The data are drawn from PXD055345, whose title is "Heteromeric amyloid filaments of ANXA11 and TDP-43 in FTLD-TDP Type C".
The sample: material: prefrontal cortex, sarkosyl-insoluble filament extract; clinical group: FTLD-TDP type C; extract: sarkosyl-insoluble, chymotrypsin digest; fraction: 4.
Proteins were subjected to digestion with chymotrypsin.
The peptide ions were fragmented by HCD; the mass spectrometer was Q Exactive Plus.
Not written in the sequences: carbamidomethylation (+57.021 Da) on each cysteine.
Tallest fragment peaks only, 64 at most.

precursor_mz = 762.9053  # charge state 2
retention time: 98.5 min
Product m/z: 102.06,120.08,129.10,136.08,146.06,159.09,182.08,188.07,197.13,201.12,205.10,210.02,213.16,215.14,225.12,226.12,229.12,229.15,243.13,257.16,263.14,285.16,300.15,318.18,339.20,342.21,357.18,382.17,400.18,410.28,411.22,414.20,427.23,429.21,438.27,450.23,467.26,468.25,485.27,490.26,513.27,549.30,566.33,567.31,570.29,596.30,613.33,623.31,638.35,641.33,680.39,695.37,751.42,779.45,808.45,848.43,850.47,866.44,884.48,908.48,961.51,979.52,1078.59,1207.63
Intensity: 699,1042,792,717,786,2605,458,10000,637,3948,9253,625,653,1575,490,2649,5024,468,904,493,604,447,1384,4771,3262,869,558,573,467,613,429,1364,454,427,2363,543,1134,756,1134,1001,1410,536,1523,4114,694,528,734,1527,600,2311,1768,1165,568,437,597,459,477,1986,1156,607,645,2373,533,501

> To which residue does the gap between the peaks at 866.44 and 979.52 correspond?
For a gap of 113.08, the match is leucine or isoleucine (L/I), with residue mass 113.08.

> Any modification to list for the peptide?
No, there is none to report.

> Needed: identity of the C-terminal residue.
Tryptophan [W].

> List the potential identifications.
DLAGGVGAPQLVELW
Chance of being right: 0.99

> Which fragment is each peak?
E immonium 102.06
W immonium 159.09
a2 201.12
y1 205.10
LV internal 213.16
EL-CO internal 215.14
EL-H2O internal 225.12
PQ internal 226.12
b2 229.12
EL internal 243.13
AGGV internal 285.16
b3 300.15
y2 318.18
PQL internal 339.20
b4 357.18
b5 414.20
y3-H2O 429.21
PQLV internal 438.27
a6 485.27
b6 513.27
PQLVE internal 567.31
b7 570.29
a8 613.33
b8-H2O 623.31
b8 641.33
PQLVEL internal 680.39
b10-H2O 848.43
b10 866.44
y7 884.48
b11-H2O 961.51
b11 979.52
b12 1078.59
b13 1207.63

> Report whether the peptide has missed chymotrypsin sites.
3 altogether: after L2, L11 and L14.

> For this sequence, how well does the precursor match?
Computed m/z 762.9065, giving -1.5 ppm error.

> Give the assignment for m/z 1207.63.
Ion: b13. m/z: 1207.63. Corresponds to the first 13 residues (DLAGGVGAPQLVE), charge 1+.

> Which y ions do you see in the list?
y1, y2 and y7.